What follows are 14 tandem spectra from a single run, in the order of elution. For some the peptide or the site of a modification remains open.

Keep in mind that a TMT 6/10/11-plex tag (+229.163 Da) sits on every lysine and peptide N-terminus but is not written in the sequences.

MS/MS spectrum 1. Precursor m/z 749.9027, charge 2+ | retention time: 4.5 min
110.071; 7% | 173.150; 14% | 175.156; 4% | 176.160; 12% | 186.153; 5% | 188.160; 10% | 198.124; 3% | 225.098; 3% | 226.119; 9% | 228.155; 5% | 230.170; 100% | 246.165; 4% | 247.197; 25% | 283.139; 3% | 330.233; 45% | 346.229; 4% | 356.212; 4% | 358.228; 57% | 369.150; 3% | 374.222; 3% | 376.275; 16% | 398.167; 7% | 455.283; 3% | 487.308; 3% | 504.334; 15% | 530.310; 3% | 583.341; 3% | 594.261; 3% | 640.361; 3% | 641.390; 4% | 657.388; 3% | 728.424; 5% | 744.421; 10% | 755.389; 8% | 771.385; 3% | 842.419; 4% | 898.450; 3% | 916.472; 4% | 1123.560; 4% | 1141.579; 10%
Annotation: 110.071 is immonium H | 198.124 is internal PQ-CO | 226.119 is internal PQ | 230.170 is tag ion | 283.139 is internal PQG | 330.233 is a1 | 358.228 is b1 | 369.150 is internal SH(+15.99)Q | 376.275 is y1 | 398.167 is internal PQGD | 455.283 is b2 | 487.308 is y2-NH3 | 504.334 is y2 | 583.341 is b3 | 640.361 is b4 | 657.388 is y3 | 744.421 is y4 | 755.389 is b5 | 842.419 is b6 | 898.450 is y6-H2O | 916.472 is y6 | 1123.560 is y8-H2O | 1141.579 is y8
Possible identities:
1. QPQGDSH(+15.99)QK, 75%
2. anything else, 25%

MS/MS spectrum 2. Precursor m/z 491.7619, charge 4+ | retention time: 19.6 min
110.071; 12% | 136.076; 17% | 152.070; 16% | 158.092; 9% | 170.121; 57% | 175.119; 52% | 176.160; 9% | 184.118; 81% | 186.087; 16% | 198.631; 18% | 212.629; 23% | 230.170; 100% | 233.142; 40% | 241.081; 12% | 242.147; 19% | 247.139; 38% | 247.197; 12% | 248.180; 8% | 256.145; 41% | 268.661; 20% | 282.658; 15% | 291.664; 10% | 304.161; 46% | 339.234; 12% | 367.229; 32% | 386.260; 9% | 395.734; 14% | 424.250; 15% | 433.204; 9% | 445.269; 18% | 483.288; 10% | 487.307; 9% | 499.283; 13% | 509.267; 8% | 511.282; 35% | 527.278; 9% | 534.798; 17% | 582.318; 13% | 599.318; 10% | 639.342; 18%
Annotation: none made
Possible identities: unknown

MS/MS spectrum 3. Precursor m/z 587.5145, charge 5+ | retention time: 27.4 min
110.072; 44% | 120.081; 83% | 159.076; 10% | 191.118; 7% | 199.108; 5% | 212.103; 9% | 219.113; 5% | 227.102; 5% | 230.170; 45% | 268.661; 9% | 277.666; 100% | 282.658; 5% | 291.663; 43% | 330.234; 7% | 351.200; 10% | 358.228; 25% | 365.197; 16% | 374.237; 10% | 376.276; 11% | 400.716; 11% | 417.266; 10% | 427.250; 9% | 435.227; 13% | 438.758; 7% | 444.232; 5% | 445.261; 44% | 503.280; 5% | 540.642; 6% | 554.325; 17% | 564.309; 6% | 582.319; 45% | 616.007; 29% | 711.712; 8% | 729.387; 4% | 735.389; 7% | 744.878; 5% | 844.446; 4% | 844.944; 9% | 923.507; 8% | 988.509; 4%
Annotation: 110.072 is immonium H | 120.081 is immonium F | 159.076 is internal AS | 191.118 is internal FA-CO | 199.108 is internal EP-CO | 219.113 is internal FA | 227.102 is internal EP | 230.170 is tag ion | 282.658 is b3-H2O²⁺ | 291.663 is b3²⁺ | 330.234 is a1 | 358.228 is b1 | 365.197 is b4²⁺ | 374.237 is y4²⁺ | 376.276 is y1 | 400.716 is b5²⁺ | 417.266 is a2 | 427.250 is b2-H2O | 435.227 is b6-H2O²⁺ | 438.758 is y5²⁺ | 444.232 is b6²⁺ | 445.261 is b2 | 503.280 is y6²⁺ | 540.642 is y9³⁺ | 554.325 is a3 | 564.309 is b3-H2O | 582.319 is b3 | 616.007 is y11³⁺ | 711.712 is y14³⁺ | 729.387 is b4 | 735.389 is y15³⁺ | 923.507 is y11²⁺
Possible identities:
1. QSHFASAEPEQKEEESQRK with an M+1 precursor, 99%
Matched intensity: 79% | Backbone bonds with an ion: 12 of 18 | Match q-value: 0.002

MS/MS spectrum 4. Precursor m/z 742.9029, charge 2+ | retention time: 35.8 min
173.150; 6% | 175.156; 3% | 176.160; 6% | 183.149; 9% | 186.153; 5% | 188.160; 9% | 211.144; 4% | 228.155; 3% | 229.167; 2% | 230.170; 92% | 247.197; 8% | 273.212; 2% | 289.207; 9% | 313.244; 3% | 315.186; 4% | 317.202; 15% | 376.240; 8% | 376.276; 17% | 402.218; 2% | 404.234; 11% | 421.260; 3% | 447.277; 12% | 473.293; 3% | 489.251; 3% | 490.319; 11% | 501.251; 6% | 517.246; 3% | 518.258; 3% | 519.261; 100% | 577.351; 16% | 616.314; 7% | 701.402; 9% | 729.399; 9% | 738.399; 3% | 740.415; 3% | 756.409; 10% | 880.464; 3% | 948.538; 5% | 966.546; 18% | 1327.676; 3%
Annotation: none made
Possible identities: unidentified

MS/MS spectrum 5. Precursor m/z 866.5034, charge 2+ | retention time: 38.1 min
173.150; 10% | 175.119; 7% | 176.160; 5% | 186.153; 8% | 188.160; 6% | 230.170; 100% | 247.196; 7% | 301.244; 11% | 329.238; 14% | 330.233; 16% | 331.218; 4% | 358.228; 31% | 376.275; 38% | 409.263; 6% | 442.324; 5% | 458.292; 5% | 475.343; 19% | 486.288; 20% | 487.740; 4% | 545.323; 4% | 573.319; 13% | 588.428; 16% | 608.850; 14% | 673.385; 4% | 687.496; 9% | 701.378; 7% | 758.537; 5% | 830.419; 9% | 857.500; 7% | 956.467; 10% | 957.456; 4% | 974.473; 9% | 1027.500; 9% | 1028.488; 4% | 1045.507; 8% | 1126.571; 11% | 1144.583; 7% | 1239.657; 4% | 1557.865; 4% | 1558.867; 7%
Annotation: 230.170 is tag ion | 330.233 is a1 | 358.228 is b1 | 376.275 is y1 | 475.343 is y2 | 588.428 is y3 | 687.496 is y4 | 857.500 is precursor-H2O²⁺ | 1045.507 is b7
Possible identities:
1. QELSNEN(+0.98)VLVK, 70%
2. QELSN(+0.98)ENVLVK, 25%

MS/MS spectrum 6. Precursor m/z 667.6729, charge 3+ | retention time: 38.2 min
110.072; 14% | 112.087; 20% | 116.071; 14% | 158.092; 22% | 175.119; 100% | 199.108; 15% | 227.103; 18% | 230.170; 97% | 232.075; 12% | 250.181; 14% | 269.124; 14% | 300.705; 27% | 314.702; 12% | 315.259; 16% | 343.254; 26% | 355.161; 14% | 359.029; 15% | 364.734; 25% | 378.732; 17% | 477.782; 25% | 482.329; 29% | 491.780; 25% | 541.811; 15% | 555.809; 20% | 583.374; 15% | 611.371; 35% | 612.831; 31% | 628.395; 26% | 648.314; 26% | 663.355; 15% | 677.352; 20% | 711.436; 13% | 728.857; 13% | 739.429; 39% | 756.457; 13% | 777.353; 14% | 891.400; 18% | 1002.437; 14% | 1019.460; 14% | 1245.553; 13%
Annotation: 112.087 is immonium R-NH3 | 158.092 is y1-NH3 | 175.119 is y1 | 199.108 is internal PE-CO | 227.103 is internal PE | 230.170 is tag ion | 232.075 is internal CQ | 250.181 is b2²⁺ | 314.702 is b3²⁺ | 315.259 is a1 | 343.254 is b1 | 355.161 is internal EQP | 378.732 is b4²⁺ | 482.329 is b2-NH3 | 491.780 is b6²⁺ | 555.809 is b7²⁺ | 611.371 is b3-NH3 | 612.831 is b8²⁺ | 628.395 is b3 | 648.314 is y5 | 677.352 is b9²⁺ | 728.857 is b10²⁺ | 739.429 is b4-NH3 | 756.457 is b4 | 777.353 is y6 | 891.400 is y7 | 1002.437 is y8-NH3 | 1019.460 is y8 | 1245.553 is y10
Possible identities:
1. LREQPEQNECQLER, 99%
Matched intensity: 79% | Backbone bonds with an ion: 10 of 13 | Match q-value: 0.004 | Cleavage: one end was not made by the enzyme

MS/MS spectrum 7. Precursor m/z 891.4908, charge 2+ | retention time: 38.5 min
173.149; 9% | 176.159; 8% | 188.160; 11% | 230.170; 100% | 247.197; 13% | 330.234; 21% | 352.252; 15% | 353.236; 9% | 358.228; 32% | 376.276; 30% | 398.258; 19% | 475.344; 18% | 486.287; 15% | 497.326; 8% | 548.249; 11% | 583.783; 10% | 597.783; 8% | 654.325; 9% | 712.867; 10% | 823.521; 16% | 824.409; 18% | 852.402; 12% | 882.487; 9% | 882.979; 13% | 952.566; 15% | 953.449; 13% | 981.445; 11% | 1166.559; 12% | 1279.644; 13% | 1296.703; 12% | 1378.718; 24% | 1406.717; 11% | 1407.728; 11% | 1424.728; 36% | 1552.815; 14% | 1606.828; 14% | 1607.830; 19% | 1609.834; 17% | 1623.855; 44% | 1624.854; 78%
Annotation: 230.170 is tag ion | 330.234 is a1 | 358.228 is b1 | 376.276 is y1 | 475.344 is y2 | 486.287 is b2 | 882.487 is precursor-H2O²⁺ | 882.979 is precursor-NH3²⁺ | 952.566 is y6 | 953.449 is a6 | 981.445 is b6 | 1296.703 is y9 | 1378.718 is a10 | 1406.717 is b10 | 1407.728 is y10-NH3
Possible identities:
1. QQSQEENVIVK and a sodium ion in place of a proton (+21.982 Da), position not fixed by the fragments, 90%

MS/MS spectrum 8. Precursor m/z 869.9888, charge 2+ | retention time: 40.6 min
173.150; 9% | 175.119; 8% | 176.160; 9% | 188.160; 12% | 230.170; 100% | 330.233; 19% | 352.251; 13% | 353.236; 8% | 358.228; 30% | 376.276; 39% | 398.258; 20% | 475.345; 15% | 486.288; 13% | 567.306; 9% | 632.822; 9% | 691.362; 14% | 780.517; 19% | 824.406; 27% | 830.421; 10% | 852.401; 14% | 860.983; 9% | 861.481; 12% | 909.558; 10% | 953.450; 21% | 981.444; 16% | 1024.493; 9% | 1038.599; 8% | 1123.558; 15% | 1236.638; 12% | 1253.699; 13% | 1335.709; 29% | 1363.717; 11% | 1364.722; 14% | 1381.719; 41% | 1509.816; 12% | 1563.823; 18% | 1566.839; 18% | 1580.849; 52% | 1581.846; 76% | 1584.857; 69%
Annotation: 230.170 is tag ion | 330.233 is a1 | 358.228 is b1 | 376.276 is y1 | 475.345 is y2 | 486.288 is b2 | 830.421 is b5 | 860.983 is precursor-H2O²⁺ | 861.481 is precursor-NH3²⁺ | 909.558 is y6 | 953.450 is a6 | 981.444 is b6 | 1038.599 is y7 | 1253.699 is y9 | 1364.722 is y10-NH3
Possible identities:
1. QQSQEEAVIVK, carrying a sodium ion in place of a proton (+21.982 Da) at an undetermined site, 90%

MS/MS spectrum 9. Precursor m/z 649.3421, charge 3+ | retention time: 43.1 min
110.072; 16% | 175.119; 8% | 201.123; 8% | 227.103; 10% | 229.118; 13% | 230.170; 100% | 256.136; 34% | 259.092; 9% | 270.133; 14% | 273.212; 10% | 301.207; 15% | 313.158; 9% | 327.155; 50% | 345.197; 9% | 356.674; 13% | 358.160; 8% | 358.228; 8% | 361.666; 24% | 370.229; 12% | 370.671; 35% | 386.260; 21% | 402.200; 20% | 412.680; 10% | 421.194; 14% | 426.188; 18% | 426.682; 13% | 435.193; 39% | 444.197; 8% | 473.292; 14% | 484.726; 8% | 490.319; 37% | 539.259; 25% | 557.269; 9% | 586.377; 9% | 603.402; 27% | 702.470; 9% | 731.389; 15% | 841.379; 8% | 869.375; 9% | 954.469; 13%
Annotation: 110.072 is immonium H | 201.123 is internal EV-CO | 229.118 is internal EV | 230.170 is tag ion | 259.092 is internal EE | 270.133 is b3-H2O²⁺ | 273.212 is a1 | 301.207 is b1 | 327.155 is b4-H2O²⁺ | 358.160 is internal EVE | 370.671 is b5-H2O²⁺ | 435.193 is b6-H2O²⁺ | 444.197 is b6²⁺ | 473.292 is y2-NH3 | 484.726 is b7-H2O²⁺ | 490.319 is y2 | 539.259 is b3-H2O | 557.269 is b3 | 586.377 is y3-NH3 | 603.402 is y3 | 702.470 is y4 | 869.375 is b6-H2O
Possible identities:
1. ACH(+15.99)NSEVEEVIKN, 75%
2. anything else, 25%

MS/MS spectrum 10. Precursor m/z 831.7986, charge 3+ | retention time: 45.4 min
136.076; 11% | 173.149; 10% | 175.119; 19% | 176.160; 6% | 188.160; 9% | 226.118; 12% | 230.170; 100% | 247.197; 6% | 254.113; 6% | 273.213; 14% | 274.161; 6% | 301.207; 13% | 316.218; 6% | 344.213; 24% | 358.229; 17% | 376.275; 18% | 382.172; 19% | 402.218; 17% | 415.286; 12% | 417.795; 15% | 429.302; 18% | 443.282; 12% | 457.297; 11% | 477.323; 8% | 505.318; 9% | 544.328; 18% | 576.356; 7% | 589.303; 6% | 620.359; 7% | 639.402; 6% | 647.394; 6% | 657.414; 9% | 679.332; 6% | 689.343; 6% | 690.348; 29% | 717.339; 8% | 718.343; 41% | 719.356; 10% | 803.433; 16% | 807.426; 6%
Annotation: 230.170 is tag ion | 316.218 is a1 | 344.213 is b1 | 376.275 is y1 | 415.286 is a2 | 417.795 is y3²⁺ | 443.282 is b2 | 477.323 is y2 | 544.328 is b3 | 639.402 is b4-H2O | 657.414 is b4
Possible identities:
1. NVTITNADGVEEADKTK with an M+1 precursor, 85%
2. anything else, 15%
Matched intensity: 39% | Backbone bonds with an ion: 7 of 16 | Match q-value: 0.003

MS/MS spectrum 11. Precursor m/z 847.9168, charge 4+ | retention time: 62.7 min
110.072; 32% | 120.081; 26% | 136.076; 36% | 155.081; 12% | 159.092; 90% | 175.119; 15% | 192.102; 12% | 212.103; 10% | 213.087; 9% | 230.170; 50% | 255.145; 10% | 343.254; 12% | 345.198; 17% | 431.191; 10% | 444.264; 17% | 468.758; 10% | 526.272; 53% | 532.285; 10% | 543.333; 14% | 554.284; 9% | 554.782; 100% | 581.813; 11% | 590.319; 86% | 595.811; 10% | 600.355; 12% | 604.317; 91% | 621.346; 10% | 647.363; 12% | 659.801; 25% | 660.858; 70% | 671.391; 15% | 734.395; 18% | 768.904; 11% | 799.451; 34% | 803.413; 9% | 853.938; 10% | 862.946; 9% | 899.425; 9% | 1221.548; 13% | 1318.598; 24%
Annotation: 110.072 is immonium H | 120.081 is immonium F | 155.081 is internal PG | 159.092 is immonium W | 212.103 is internal PGG | 230.170 is tag ion | 345.198 is b1 | 444.264 is b2 | 468.758 is b7²⁺ | 526.272 is b8²⁺ | 543.333 is b3 | 554.782 is b9²⁺ | 600.355 is b4 | 604.317 is b10²⁺ | 659.801 is y11²⁺ | 660.858 is b11²⁺ | 671.391 is b5 | 734.395 is b12²⁺ | 768.904 is b13-H2O²⁺ | 799.451 is b6 | 862.946 is b15-H2O²⁺ | 1221.548 is y10 | 1318.598 is y11
Possible identities:
1. DVVGAQHDGVIFSSTWAAPGGGGEKEEDD, 99%
Matched intensity: 73% | Backbone bonds with an ion: 14 of 28 | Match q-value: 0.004 | Cleavage: one end was not made by the enzyme

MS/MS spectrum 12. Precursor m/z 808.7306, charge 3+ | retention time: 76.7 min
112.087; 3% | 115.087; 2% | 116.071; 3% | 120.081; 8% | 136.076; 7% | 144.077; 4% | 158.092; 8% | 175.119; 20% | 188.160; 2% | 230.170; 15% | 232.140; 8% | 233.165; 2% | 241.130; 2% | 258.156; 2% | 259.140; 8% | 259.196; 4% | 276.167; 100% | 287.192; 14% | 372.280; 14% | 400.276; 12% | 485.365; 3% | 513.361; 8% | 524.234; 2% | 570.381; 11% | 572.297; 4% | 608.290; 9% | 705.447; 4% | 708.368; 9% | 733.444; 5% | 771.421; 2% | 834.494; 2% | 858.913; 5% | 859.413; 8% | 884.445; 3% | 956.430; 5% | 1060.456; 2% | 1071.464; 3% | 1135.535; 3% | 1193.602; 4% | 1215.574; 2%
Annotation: 112.087 is immonium R-NH3 | 120.081 is immonium F | 136.076 is immonium Y | 158.092 is y1-NH3 | 175.119 is y1 | 230.170 is tag ion | 258.156 is y2-H2O | 259.140 is y2-NH3 | 259.196 is a1 | 276.167 is y2 | 287.192 is b1 | 372.280 is a2 | 400.276 is b2 | 485.365 is a3 | 513.361 is b3 | 570.381 is b4 | 705.447 is a5 | 708.368 is y6 | 733.444 is b5 | 834.494 is b6 | 1215.574 is b9
Possible identities:
1. GILGYTEDDVVSTDFIGDTR, carrying a sodium ion in place of a proton (+21.982 Da) at an undetermined site, 90%

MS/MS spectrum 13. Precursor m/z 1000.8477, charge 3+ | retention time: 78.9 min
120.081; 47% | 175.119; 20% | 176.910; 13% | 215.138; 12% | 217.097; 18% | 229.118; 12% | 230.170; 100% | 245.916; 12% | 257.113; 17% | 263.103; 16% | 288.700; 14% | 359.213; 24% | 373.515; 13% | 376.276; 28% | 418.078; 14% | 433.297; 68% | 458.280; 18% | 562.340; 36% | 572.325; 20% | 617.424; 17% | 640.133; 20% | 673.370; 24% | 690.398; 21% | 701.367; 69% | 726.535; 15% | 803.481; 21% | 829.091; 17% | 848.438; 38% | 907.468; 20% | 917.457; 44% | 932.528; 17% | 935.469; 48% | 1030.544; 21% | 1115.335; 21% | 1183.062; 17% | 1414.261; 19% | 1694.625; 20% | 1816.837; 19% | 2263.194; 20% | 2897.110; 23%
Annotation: 120.081 is immonium F | 230.170 is tag ion | 263.103 is internal FD | 359.213 is b1 | 376.276 is y1 | 433.297 is y2 | 458.280 is b2 | 562.340 is y3 | 572.325 is b4 | 673.370 is y10²⁺ | 690.398 is y4 | 701.367 is b5 | 803.481 is y5 | 848.438 is b6 | 907.468 is a7 | 917.457 is b7-H2O | 932.528 is y6 | 935.469 is b7 | 1030.544 is b8-H2O
Possible identities:
1. EVGGEFSIFDGSVTGENLELQEGK with an M+1 precursor, 65%
2. EVGGEFSIFDGSVTGEN(+0.98)LELQEGK, 30%

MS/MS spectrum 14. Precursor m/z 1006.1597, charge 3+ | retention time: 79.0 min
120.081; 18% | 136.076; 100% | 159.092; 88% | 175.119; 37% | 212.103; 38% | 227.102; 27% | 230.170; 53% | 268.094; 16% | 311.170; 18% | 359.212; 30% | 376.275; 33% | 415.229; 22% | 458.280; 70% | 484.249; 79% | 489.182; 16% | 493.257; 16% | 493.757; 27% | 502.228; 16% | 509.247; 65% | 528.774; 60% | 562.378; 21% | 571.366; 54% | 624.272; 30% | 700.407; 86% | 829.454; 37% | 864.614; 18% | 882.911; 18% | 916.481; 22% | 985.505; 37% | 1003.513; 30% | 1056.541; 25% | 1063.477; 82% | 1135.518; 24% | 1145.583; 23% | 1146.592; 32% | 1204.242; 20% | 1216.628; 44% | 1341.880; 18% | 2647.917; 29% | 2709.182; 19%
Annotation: 136.076 is immonium Y | 159.092 is immonium W | 175.119 is y1 | 212.103 is internal PN | 230.170 is tag ion | 311.170 is internal PNV | 359.212 is b1 | 458.280 is b2 | 509.247 is y4 | 571.366 is b3 | 624.272 is y5 | 700.407 is b4 | 829.454 is b5 | 916.481 is b6 | 985.505 is b7-H2O | 1003.513 is b7 | 1056.541 is b8-H2O | 1063.477 is y9 | 1145.583 is b9 | 1146.592 is b9 M+1 | 1216.628 is b10
Possible identities:
1. EVLEESSAAAYWTTLAPNVEDYNGR with an M+2 precursor, 99%
Matched intensity: 67% | Backbone bonds with an ion: 13 of 24 | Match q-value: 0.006

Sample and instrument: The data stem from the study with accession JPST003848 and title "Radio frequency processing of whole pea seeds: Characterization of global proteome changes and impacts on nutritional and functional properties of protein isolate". Taxon: Lathyrus oleraceus subsp. oleraceus. The sample: material: seed protein isolate. The peptides result from digestion with trypsin. Instrument: Q Exactive; fragmentation: HCD.